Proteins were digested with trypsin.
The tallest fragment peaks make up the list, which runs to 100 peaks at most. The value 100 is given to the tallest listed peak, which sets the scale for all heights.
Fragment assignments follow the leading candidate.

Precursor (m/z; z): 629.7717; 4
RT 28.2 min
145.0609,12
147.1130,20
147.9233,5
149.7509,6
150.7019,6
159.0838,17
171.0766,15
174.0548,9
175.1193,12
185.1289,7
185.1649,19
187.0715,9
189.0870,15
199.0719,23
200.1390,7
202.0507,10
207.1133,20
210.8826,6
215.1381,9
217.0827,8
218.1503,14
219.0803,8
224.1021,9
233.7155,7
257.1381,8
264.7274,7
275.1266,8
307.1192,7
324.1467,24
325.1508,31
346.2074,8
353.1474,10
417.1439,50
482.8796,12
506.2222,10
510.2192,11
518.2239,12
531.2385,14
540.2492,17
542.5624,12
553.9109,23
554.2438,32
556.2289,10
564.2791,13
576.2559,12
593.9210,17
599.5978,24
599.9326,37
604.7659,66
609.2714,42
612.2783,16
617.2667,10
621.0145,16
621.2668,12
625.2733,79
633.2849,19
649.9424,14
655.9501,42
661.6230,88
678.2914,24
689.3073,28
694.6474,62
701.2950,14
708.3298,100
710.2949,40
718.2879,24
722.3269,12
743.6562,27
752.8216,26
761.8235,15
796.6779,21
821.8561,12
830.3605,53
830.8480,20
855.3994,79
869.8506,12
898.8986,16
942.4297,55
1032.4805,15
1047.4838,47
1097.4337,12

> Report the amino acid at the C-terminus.
Lysine, written K.

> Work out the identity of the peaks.
mz,ion
708.3298,y6
661.6230,y16^3
855.3994,y7
625.2733,precursor-18^4
694.6474,y17^3
942.4297,y8
830.3605,y14^2
417.1439,b4-18
710.2949,b12-18^2
599.9326,y15^3 13C
554.2438,y14^3 13C
743.6562,y18^3
752.8216,y13-18^2
599.5978,y15^3
324.1467,internal WH
553.9109,y14^3
199.0719,b2-18
147.1130,y1
633.2849,y11^2
540.2492,y9^2
898.8986,y15^2
761.8235,y13^2
189.0870,a2
218.1503,y2
531.2385,y9-18^2
564.2791,y4
145.0609,internal GS
821.8561,y14-17^2
617.2667,b10-18^2
187.0715,internal AD
219.0803,internal AM[Oxidation]
217.0827,b2
346.2074,y3
275.1266,internal HH
200.1390,y2-18

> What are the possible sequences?
ESAM[Oxidation]VWHHQEADHSFGSW[Dioxidation]QAK
Probability: 0.90